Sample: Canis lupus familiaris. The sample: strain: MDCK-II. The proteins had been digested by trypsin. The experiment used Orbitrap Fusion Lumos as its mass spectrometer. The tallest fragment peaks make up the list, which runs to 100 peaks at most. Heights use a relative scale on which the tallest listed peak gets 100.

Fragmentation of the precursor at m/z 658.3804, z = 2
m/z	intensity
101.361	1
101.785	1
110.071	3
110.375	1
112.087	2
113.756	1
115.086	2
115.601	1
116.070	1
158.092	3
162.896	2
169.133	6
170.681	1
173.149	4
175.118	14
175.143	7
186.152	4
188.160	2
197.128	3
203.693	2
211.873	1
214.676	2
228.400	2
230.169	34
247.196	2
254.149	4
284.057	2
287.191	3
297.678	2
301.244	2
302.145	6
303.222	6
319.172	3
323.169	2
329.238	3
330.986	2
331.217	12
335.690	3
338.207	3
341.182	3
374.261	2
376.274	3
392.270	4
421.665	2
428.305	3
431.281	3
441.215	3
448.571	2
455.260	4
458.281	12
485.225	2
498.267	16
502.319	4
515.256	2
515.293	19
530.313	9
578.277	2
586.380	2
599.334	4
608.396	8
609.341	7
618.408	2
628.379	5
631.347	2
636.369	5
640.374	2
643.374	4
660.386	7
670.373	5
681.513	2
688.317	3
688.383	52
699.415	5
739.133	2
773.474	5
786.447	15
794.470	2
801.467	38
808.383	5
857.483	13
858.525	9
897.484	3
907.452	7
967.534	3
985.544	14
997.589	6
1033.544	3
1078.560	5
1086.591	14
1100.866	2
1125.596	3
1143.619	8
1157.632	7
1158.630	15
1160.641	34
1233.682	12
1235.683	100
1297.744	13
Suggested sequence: (+229.16)-TQASAIPVGSR (confidence 0.99)
Modifications: a TMT 6/10/11-plex tag on the N-terminus
Elemental formula: C53[13C]4H99N16[15N]O18
Precursor error: +0.3 ppm
Bond coverage: 8 of 10
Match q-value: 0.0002
Protein: Tubulin-folding cofactor B (TBCB, A0A8P0N931)
Location: 162-172
Taxon: Canis lupus
Measured neutral mass: 1314.746 Da
What each peak is: immonium R-NH3 (112.087) | y1-NH3 (158.092) | y1 (175.118) | intact tag (230.169) | internal-PVG (254.149) | y3-NH3 (302.145) | a1 (303.222) | y3 (319.172) | b1 (331.217) | internal-PVGS (341.182) | a2 (431.281) | y5-NH3 (498.267) | a3 (502.319) | y5 (515.293) | b3 (530.313) | b4-H2O (599.334) | y6 (628.379) | a5 (660.386) | b5-H2O (670.373) | b5 (688.383) | y7 (699.415) | a6 (773.474) | y8 (786.447) | b6 (801.467) | y9 (857.483) | y10-H2O (967.534) | y10 (985.544) | b8 (997.589)